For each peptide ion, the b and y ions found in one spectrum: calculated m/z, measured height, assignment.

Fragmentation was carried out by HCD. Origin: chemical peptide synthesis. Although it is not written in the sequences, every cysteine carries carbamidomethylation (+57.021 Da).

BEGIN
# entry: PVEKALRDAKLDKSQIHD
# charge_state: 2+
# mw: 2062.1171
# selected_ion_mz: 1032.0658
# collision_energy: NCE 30
# m/z intensity ion
271.104 476 y(2)
384.188 124 y(3)
599.278 167 y(5)
727.373 278 y(6)
794.488 59 b(7)
840.476 107 b(15)²⁺
842.400 83 y(7)
869.484 128 y(15)²⁺
897.018 524 b(16)²⁺
909.515 177 b(8)
955.484 87 y(8)
965.547 999 b(17)²⁺
1108.647 79 b(10)
1154.616 52 y(10)
1221.731 90 b(11)
1336.758 301 b(12)
1464.853 111 b(13)
1793.028 87 b(16)
END

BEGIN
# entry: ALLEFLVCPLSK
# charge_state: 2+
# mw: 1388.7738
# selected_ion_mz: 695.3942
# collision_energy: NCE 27
# m/z intensity ion
147.113 138 y(1)
185.128 509 b(2)
234.145 144 y(2)
298.213 402 b(3)
427.255 244 b(4)
444.282 479 y(4)
482.270 140 y(8)²⁺
574.324 260 b(5)
604.312 725 y(5)
687.408 165 b(6)
703.381 857 y(6)
786.476 80 b(7)
816.465 584 y(7)
946.507 75 b(8)
963.533 999 y(8)
1092.576 536 y(9)
1205.660 250 y(10)
END

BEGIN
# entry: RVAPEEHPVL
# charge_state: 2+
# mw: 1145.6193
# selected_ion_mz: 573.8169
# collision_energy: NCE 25
# m/z intensity ion
231.170 16 y(2)
256.177 4 b(2)
327.214 27 b(3)
328.223 606 y(3)
410.209 319 b(7)²⁺
410.714 81 y(7)²⁺
458.735 163 b(8)²⁺
465.282 32 y(4)
508.270 999 b(9)²⁺
553.309 103 b(5)
594.325 61 y(5)
682.352 112 b(6)
819.411 627 b(7)
820.420 188 y(7)
891.457 4 y(8)
990.525 7 y(9)
END

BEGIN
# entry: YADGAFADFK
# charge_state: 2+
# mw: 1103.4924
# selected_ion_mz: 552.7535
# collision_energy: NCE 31
# m/z intensity ion
147.113 94 y(1)
235.108 558 b(2)
294.181 544 y(2)
314.160 6 y(5)²⁺
350.135 123 b(3)
378.190 5 y(7)²⁺
407.156 31 b(4)
409.208 211 y(3)
478.193 26 b(5)
480.245 220 y(4)
625.262 7 b(6)
627.314 289 y(5)
696.299 11 b(7)
698.351 94 y(6)
755.372 381 y(7)
811.326 6 b(8)
870.399 999 y(8)
941.436 450 y(9)
END

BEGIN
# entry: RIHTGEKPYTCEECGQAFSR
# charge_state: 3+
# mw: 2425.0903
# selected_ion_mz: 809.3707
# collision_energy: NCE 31
# m/z intensity ion
175.119 100 y(1)
407.251 290 b(3)
411.733 356 b(7)²⁺
480.257 297 y(4)
541.791 290 b(9)²⁺
592.315 261 b(10)²⁺
665.337 380 y(6)
694.363 555 b(6)
754.301 269 y(12)²⁺
801.372 246 b(13)²⁺
822.458 999 b(7)
825.367 570 y(7)
954.410 627 y(8)
1010.430 209 y(17)²⁺
1083.452 470 y(9)
1243.483 499 y(10)
1344.531 564 y(11)
END

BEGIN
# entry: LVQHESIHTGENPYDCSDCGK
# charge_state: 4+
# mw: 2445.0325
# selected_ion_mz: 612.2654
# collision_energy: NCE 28
# m/z intensity ion
147.113 4 y(1)
204.134 14 y(2)
363.631 25 y(6)²⁺
364.165 27 y(3)
421.144 13 y(7)²⁺
449.221 38 b(12)³⁺
478.277 6 b(4)
479.192 29 y(4)
481.572 10 b(13)³⁺
523.275 12 b(9)²⁺
551.202 53 y(9)²⁺
551.786 7 b(10)²⁺
566.224 71 y(5)
616.307 57 b(11)²⁺
673.328 999 b(12)²⁺
694.352 6 b(6)
721.855 36 b(13)²⁺
726.255 119 y(6)
803.386 22 b(14)²⁺
841.281 344 y(7)
860.900 41 b(15)²⁺
940.915 7 b(16)²⁺
1004.345 14 y(8)
END

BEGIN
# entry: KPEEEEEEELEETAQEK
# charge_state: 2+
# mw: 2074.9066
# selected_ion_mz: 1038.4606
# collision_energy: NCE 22
# m/z intensity ion
147.113 152 y(1)
226.155 978 b(2)
276.155 303 y(2)
355.198 243 b(3)
404.214 390 y(3)
475.251 112 y(4)
484.240 161 b(4)
576.299 597 y(5)
613.283 273 b(5)
705.341 386 y(6)
742.325 265 b(6)
834.384 287 y(7)
871.368 248 b(7)
900.887 131 b(15)²⁺
947.468 263 y(8)
965.408 454 b(16)²⁺
974.413 999 y(16)²⁺
1000.411 285 b(8)
1076.511 248 y(9)
1129.453 273 b(9)
1205.553 160 y(10)
1242.537 200 b(10)
1334.596 119 y(11)
1371.580 180 b(11)
1463.638 189 y(12)
1500.622 211 b(12)
1592.681 77 y(13)
1601.670 146 b(13)
1672.707 118 b(14)
1721.724 110 y(14)
1800.766 123 b(15)
1850.766 357 y(15)
END

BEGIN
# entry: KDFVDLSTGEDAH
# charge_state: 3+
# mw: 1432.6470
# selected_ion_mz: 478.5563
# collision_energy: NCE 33
# m/z intensity ion
156.077 999 y(1)
227.114 97 y(2)
244.129 42 b(2)
264.606 5 y(5)²⁺
303.150 12 b(5)²⁺
315.130 22 y(6)²⁺
342.141 52 y(3)
391.198 31 b(3)
403.208 5 b(7)²⁺
471.183 26 y(4)
490.266 53 b(4)
528.205 156 y(5)
605.293 188 b(5)
629.253 61 y(6)
716.285 23 y(7)
718.377 36 b(6)
805.409 10 b(7)
END

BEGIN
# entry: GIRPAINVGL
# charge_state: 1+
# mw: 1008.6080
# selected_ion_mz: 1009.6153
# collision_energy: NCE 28
# m/z intensity ion
327.214 999 b(3)
608.388 78 b(6)
683.409 351 y(7)
722.431 151 b(7)
821.499 114 b(8)
878.521 161 b(9)
END

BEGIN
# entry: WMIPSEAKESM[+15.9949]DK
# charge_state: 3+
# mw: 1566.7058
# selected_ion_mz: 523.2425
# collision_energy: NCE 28
# m/z intensity ion
147.113 32 y(1)
262.140 6 y(2)
318.127 167 b(2)
377.176 9 y(6)²⁺
412.695 83 y(7)²⁺
431.211 19 b(3)
477.216 15 y(8)²⁺
520.732 47 y(9)²⁺
569.258 999 y(10)²⁺
625.250 73 y(5)
625.800 509 y(11)²⁺
691.321 232 y(12)²⁺
711.307 7 b(12)²⁺
753.345 31 y(6)
824.382 25 y(7)
953.424 21 y(8)
1040.456 39 y(9)
1137.509 84 y(10)
END

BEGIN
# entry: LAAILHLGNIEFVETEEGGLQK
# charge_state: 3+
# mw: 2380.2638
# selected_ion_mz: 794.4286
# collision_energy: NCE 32
# m/z intensity ion
147.113 310 y(1)
185.128 91 b(2)
256.166 59 b(3)
275.171 217 y(2)
369.250 88 b(4)
388.255 67 y(3)
445.277 118 y(4)
452.274 95 b(9)²⁺
502.298 477 y(5)
508.816 96 b(10)²⁺
573.338 166 b(11)²⁺
619.393 251 b(6)
631.341 393 y(6)
646.872 104 b(12)²⁺
732.477 141 b(7)
760.384 331 y(7)
861.431 744 y(8)
903.541 495 b(9)
990.474 999 y(9)
1016.625 259 b(10)
1145.668 782 b(11)
1236.611 221 y(11)
1292.736 358 b(12)
1391.805 92 b(13)
END

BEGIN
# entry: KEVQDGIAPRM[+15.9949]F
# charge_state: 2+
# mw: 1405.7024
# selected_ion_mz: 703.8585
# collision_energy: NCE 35
# m/z intensity ion
166.086 60 y(1)
258.145 589 b(2)
313.122 77 y(2)
357.213 793 b(3)
469.223 64 y(3)
525.755 38 y(9)²⁺
547.801 178 b(10)²⁺
566.276 970 y(4)
600.299 526 b(5)
637.313 866 y(5)
657.320 80 b(6)
750.397 132 y(6)
770.404 225 b(7)
807.418 999 y(7)
841.441 331 b(8)
922.445 753 y(8)
938.494 146 b(9)
1050.504 585 y(9)
1149.572 490 y(10)
1278.615 207 y(11)
END

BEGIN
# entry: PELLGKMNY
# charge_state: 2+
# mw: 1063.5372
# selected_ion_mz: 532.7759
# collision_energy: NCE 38
# m/z intensity ion
182.081 195 y(1)
227.103 999 b(2)
296.124 77 y(2)
319.697 4 b(6)²⁺
340.187 342 b(3)
363.186 2 y(6)²⁺
385.217 6 b(7)²⁺
419.728 4 y(7)²⁺
427.165 38 y(3)
442.239 4 b(8)²⁺
453.271 30 b(4)
510.292 11 b(5)
555.260 55 y(4)
612.281 110 y(5)
638.387 18 b(6)
725.365 55 y(6)
769.428 17 b(7)
838.449 33 y(7)
883.471 4 b(8)
967.492 15 y(8)
END